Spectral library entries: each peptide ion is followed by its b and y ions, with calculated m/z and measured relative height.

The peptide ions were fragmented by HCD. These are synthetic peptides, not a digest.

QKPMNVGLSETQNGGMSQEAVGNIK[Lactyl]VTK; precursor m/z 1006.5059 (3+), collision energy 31
147.113 58 y1
243.131 2 b4^2
248.160 26 y2
257.161 16 b2
300.152 7 b5^2
347.229 39 y3
547.345 39 y4
673.370 8 y12^2
714.351 12 b13^2
742.862 8 b14^2
771.372 59 b15^2
774.472 9 y6
831.493 95 y7
836.893 15 b16^2
868.471 13 b8
916.962 4 y17^2
930.562 67 y8
955.503 5 b9
1001.599 100 y9
1044.478 4 b20^2
1084.546 11 b10
1130.642 37 y10
1160.576 5 y22^2
1185.593 11 b11
1258.700 25 y11
1267.132 26 y24^2
1313.652 6 b12
1345.732 66 y12
1427.695 16 b13
1445.226 11 y27^2
1476.773 6 y13
1541.738 4 b15
1590.816 7 y15
1704.859 10 y16

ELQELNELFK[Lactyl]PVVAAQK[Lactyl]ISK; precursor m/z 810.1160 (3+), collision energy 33
147.113 29 y1
243.134 16 b2
347.229 7 y3
371.193 17 b3
547.345 12 y4
556.837 12 y10^2
675.404 11 y5
727.362 9 b6
746.441 16 y6
817.478 50 y7
856.405 12 b7
916.546 54 y8
941.501 9 b16^2
969.489 12 b8
1015.615 10 y9
1112.667 100 y10

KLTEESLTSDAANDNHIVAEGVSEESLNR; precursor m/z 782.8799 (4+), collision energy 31
175.119 46 y1
289.162 9 y2
343.234 2 b3
402.246 15 y3
451.745 6 b8^2
472.277 13 b4
489.278 33 y4
495.746 9 y9^2
590.287 1 y16^3
595.786 2 y11^2
618.321 33 y5
646.985 1 b18^3
738.347 6 b14^2
743.012 2 y21^3
747.363 36 y6
770.392 1 y14^2
801.435 13 b7
827.413 5 y15^2
834.395 100 y7
843.400 17 y24^3
863.898 11 b16^2
884.927 1 y16^2
902.483 2 b8
920.440 33 b17^2
933.464 3 y8
941.948 2 y17^2
947.453 6 b27^3
969.974 38 b18^2
977.467 8 y18^2
985.467 2 b28^3
990.485 15 y9
1005.492 19 b19^2
1012.985 6 y19^2
1070.014 2 b20^2
1098.524 24 b21^2
1148.059 5 b22^2
1175.579 4 b11
1190.565 3 y11
1246.616 4 b12
1289.633 7 y12
1320.617 3 b25^2

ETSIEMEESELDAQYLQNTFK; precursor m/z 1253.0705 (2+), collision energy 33
147.113 30 y1
231.098 24 b2
318.130 47 b3
431.214 33 b4
509.272 48 y4
560.256 27 b5
637.330 100 y5
750.414 60 y6
913.478 56 y7
1041.536 45 y8
1112.573 74 y9
1227.600 51 y10
1340.684 37 y11
1556.759 32 y13